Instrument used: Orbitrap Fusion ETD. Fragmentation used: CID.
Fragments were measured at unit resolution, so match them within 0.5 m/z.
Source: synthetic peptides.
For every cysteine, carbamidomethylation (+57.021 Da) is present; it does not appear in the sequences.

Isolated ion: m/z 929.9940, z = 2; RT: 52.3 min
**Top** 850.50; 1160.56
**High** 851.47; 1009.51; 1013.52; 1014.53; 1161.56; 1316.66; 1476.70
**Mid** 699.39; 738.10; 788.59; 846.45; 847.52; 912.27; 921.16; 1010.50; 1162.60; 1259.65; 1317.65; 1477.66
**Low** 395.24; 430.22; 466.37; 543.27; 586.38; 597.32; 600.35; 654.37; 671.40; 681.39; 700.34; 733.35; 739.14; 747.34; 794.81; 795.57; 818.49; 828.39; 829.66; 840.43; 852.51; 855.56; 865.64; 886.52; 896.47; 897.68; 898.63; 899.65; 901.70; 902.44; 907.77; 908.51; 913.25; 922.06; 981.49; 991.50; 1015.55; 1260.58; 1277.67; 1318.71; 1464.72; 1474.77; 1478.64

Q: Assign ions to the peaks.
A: y3 395.24, y4 466.37, b5 543.27, b6 600.35, a7 671.40, b7-H2O 681.39, b7 699.39, b7 isotope 700.34, y14(2+) 788.59, a8 818.49, b8-H2O 828.39, b8 846.45, b8 isotope 847.52, y8 850.50, y8 isotope 851.47, prec-H2O(2+) 921.16, a9 981.49, b9-H2O 991.50, b9 1009.51, b9 isotope 1010.50, y9 1013.52, y9 isotope 1014.53, y10 1160.56, y10 isotope 1161.56, y11 1259.65, y11 isotope 1260.58, y12 1316.66, y12 isotope 1317.65, b14 1464.72, y13 1476.70, y13 isotope 1477.66

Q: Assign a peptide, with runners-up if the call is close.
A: IGIVCGVFYPSSLAFTK
Reliability: firm

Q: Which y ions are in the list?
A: y3, y4, y8, y9, y10, y11, y12, y13 and y14.

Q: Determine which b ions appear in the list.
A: b5, b6, b7, b8, b9 and b14.